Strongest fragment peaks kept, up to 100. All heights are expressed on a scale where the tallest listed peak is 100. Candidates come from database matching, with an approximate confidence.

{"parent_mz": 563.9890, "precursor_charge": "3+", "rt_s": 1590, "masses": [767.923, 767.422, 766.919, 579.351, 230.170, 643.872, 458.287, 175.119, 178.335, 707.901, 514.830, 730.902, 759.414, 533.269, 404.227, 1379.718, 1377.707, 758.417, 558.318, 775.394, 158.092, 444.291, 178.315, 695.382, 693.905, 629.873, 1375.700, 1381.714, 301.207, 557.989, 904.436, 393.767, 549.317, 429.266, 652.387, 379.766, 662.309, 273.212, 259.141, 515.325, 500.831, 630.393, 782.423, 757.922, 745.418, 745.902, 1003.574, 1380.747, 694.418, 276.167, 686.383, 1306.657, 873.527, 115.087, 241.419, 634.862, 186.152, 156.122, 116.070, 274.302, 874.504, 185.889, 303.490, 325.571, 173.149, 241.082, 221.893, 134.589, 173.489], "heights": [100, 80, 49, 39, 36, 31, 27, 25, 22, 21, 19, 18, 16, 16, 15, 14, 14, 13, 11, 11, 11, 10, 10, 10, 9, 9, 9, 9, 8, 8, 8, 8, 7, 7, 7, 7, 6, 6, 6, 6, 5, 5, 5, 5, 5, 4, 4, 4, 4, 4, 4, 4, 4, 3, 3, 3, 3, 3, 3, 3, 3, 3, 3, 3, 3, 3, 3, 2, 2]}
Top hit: [TMT6plex]-AQK[TMT6plex]ELEEQTR (confidence 0.99)
PTMs: a TMT 6/10/11-plex tag on the N-terminus and a TMT 6/10/11-plex tag on K3 | Chemical formula: C66[13C]8H126N18[15N]2O24 | Mass error: -0.7 ppm | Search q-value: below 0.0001 | Protein: Radixin (RDX, P35241) | Position in protein: 361-370 | Species: Homo sapiens | Measured neutral mass: 1688.945 Da
Annotated peaks: 579.351 (b_6^2+), 230.170 (tag ion), 643.872 (b_7^2+), 458.287 (b_4^2+), 175.119 (y_1), 707.901 (b_8^2+), 514.830 (b_5^2+), 533.269 (y_4), 404.227 (y_3), 558.318 (precursor-NH3^3+), 775.394 (y_6), 158.092 (y_1-NH3), 695.382 (y_9^2+), 301.207 (b_1), 557.989 (precursor-H2O^3+), 904.436 (y_7), 393.767 (b_3^2+), 429.266 (b_2), 662.309 (y_5), 273.212 (a_1), 259.141 (y_2-NH3), 276.167 (y_2), 634.862 (b_7-H2O^2+)

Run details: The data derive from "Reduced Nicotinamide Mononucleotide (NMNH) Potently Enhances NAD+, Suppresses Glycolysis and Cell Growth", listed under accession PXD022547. The sample analysed here came from Homo sapiens. Sample conditions: material: cultured cells. Enzyme used for proteolysis: trypsin. Instrument: Orbitrap Fusion Lumos (fragmentation by HCD).